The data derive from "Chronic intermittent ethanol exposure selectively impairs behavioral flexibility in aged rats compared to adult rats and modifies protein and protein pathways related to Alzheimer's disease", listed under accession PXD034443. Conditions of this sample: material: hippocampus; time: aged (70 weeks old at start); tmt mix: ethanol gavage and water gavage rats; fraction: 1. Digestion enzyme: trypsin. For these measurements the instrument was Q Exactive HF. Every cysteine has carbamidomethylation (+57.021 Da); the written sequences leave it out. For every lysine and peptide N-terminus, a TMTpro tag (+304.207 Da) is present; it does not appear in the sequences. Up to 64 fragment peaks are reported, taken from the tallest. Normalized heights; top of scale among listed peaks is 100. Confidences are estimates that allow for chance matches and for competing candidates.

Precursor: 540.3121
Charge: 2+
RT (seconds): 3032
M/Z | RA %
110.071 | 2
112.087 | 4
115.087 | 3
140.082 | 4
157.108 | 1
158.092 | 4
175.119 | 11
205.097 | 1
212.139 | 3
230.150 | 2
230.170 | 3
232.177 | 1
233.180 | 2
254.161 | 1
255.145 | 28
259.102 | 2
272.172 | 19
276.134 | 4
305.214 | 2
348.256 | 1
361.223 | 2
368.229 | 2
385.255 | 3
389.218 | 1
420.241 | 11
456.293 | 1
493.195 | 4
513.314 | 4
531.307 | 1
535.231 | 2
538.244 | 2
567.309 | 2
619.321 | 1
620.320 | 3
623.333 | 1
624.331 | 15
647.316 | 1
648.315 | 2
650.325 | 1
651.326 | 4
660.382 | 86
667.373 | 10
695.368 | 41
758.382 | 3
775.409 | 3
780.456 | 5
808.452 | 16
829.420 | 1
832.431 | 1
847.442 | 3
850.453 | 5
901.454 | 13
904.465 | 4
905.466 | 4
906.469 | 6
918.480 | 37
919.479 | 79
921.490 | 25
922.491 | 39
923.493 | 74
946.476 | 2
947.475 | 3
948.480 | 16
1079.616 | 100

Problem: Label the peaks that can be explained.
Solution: {"y1 +R": 175.12, "y2 +P": 272.17, "y3 +I": 385.26, "y4 +A": 456.29, "y5 +G": 513.31, "y6 +F": 660.38, "b1 +D": 420.24, "b2 +F": 567.31, "b3 +G": 624.33, "b4 +A": 695.37, "b5 +I": 808.45, "y1-18": 157.11, "y1-17": 158.09, "y2-18": 254.16, "y2-17": 255.15, "y3-17": 368.23, "a4": 667.37, "a5": 780.46, "precursor-18(2+)": 531.31, "precursor": 1079.62, "FGA internal": 276.13, "FGAI internal": 389.22, "imm R-17": 112.09, "whole tag": 305.21}

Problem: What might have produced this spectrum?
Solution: DFGAIPR
Confidence in the match: 99%